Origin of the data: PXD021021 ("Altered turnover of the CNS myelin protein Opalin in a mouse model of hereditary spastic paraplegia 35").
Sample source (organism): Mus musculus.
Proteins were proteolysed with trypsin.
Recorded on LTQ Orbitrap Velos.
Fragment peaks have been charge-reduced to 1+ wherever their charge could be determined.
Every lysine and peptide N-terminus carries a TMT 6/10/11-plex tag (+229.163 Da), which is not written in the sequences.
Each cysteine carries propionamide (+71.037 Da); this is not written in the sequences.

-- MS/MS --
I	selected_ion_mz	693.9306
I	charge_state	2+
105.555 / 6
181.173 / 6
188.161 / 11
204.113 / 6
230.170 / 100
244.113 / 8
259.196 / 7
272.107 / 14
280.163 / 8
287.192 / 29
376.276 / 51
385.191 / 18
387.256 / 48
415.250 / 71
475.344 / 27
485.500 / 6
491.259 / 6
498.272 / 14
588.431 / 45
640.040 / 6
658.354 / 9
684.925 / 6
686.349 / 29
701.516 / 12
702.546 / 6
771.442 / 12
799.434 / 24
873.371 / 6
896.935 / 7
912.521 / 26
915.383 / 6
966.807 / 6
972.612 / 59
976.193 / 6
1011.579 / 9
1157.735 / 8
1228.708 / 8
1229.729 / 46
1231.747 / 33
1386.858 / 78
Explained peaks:
| m/z | ion |
|---|---|
| 376.276 | y1 |
| 475.344 | y2 |
| 588.431 | y3 |
| 701.516 | y4 |
| 972.612 | y6 |
| 287.192 | b1 |
| 415.250 | b2 |
| 686.349 | b4 |
| 799.434 | b5 |
| 912.521 | b6 |
| 1011.579 | b7 |
| 259.196 | a1 |
| 387.256 | a2 |
| 658.354 | a4 |
| 771.442 | a5 |
| 684.925 | precursor-H2O^2+ |
| 1386.858 | precursor |
| 244.113 | internal PC-CO |
| 272.107 | internal PC |
| 385.191 | internal PCI |
| 498.272 | internal PCIL |
| 230.170 | intact tag |
Interpretation: GQPCILVK, 99%
Modifications: only the fixed ones; Molecular formula: C57[13C]8H113N13[15N]2O15S; Monoisotopic mass: 1385.8470 Da; Mass error: -0.3 ppm; Share of listed intensity explained: 79%; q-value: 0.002; Protein: Sodium/potassium-transporting ATPase subunit beta-3 (Atp1b3, P97370); Location: 167-174